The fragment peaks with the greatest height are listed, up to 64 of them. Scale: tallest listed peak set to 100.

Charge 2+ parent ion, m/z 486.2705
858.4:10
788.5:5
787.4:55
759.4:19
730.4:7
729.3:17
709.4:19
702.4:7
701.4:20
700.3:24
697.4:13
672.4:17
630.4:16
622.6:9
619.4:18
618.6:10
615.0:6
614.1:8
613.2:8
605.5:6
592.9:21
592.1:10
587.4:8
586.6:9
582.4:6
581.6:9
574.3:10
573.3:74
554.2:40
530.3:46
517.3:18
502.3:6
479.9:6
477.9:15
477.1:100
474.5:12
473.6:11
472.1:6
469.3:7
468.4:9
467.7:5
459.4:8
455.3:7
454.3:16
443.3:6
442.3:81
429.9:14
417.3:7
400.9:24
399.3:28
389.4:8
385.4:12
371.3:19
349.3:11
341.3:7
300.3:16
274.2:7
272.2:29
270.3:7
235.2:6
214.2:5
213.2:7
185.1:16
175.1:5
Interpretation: IADVMGLPR - 99%
Mods: none
Formula: C42H74N12O12S
Theoretical neutral mass: 970.5270 Da
Share of listed intensity explained: 52%
Cleavages seen: 8 of 8
Precursor neutral mass: 970.526 Da
Order not shown by the fragments: none
Annotated peaks: 175.1 (y1); 185.1 (b2); 272.2 (y2); 300.3 (b3); 385.4 (y3); 399.3 (b4); 429.9 (y8^2+); 442.3 (y4); 443.3 (y4 M+1); 477.1 (p-18^2+); 502.3 (a5); 530.3 (b5); 573.3 (y5); 574.3 (y5 M+1); 672.4 (y6); 700.3 (b7); 787.4 (y7); 788.5 (y7 M+1); 858.4 (y8)

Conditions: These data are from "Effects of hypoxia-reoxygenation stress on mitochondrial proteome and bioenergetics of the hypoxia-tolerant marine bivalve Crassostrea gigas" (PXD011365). The sample analysed here came from Magallana gigas. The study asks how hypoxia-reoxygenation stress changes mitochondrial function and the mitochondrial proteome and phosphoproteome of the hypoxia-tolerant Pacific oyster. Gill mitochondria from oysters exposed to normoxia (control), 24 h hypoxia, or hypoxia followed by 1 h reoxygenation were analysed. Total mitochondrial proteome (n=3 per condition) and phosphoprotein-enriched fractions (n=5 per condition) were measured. Sample conditions: material: gill mitochondria; extract: phosphoprotein-enriched mitochondrial proteins. The digest was prepared with trypsin. Fragment tolerance: 0.5 m/z.